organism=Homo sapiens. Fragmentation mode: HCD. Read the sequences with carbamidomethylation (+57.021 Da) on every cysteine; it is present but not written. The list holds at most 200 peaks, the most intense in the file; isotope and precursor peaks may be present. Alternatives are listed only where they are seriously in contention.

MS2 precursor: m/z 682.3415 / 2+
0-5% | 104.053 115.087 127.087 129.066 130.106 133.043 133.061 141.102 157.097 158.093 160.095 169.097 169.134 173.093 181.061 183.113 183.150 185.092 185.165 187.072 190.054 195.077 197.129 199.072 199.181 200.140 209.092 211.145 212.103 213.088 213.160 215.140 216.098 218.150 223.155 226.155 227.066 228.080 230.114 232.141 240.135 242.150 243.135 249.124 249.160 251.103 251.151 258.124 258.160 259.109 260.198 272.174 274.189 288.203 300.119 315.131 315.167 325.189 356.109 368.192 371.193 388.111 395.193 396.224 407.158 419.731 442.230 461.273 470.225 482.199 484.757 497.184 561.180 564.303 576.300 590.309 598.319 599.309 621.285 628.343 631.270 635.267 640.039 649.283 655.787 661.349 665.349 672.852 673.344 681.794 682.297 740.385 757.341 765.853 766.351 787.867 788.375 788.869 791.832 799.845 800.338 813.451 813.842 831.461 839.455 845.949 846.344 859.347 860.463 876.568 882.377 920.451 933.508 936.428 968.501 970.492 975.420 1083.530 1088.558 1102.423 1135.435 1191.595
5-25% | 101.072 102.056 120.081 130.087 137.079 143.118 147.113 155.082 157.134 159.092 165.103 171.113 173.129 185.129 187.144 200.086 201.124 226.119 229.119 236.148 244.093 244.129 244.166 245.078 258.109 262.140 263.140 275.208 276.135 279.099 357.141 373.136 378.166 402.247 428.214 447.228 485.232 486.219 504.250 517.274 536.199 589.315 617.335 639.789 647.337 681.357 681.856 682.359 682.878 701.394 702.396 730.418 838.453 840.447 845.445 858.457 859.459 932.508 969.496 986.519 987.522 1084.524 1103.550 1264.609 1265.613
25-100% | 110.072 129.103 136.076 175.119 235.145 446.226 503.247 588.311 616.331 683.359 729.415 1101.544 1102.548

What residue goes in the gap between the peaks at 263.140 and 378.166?
Here the gap is 115.026, a match for aspartate (D) with its residue mass of 115.027.

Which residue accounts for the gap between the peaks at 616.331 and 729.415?
Measured gap 113.084 versus residue mass 113.084: a match to leucine or isoleucine (L/I).

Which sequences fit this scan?
VYDQELLGPSDK, 0.99

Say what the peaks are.
147.113 y1, 262.140 y2, 446.226 y4, 503.247 y5, 616.331 y6, 729.415 y7, 858.457 y8, 986.519 y9, 1101.544 y10, 1264.609 y11, 263.140 b2, 378.166 b3, 635.267 b5, 129.103 y1-H2O, 130.087 y1-NH3, 244.129 y2-H2O, 428.214 y4-H2O, 485.232 y5-H2O, 486.219 y5-NH3, 598.319 y6-H2O, 599.309 y6-NH3, 840.447 y8-H2O, 968.501 y9-H2O, 969.496 y9-NH3, 484.757 y9-H2O²⁺, 1083.530 y10-H2O, 1084.524 b10-H2O, 235.145 a2, 127.087 internal-GP-CO, 143.118 internal-LG-CO, 155.082 internal-GP, 157.097 internal-PS-CO, 171.113 internal-LG, 185.092 internal-PS, 215.140 internal-EL-CO, 216.098 internal-DQ-CO, 230.114 internal-QE-CO, 243.135 internal-EL, 244.093 internal-DQ, 251.103 internal-YD-CO, 258.109 internal-QE, 279.099 internal-YD, 300.119 internal-PSD, 357.141 internal-GPSD, 371.193 internal-QEL, 373.136 internal-DQE, 407.158 internal-YDQ, 536.199 internal-YDQE, 101.072 imm. Q, 102.056 imm. E, 136.076 imm. Y, 130.106 y1-H2O+i, 137.079 imm. Y+i, 236.148 a2+i, 447.228 y4+i, 504.250 y5+i, 617.335 y6+i, 730.418 y7+i, 859.459 y8+i, 860.463 y8+2i, 970.492 y9-NH3+i, 987.522 y9+i, 1102.548 y10+i, 1103.550 y10+2i, 1265.613 y11+i

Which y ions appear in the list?
y1, y2, y4, y5, y6, y7, y8, y9, y10 and y11.

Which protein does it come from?
MICOS complex subunit MIC13 (MICOS13, Q5XKP0), residues 25 to 36.

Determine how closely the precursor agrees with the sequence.
Error +1.3 ppm vs. calculated m/z 682.3406.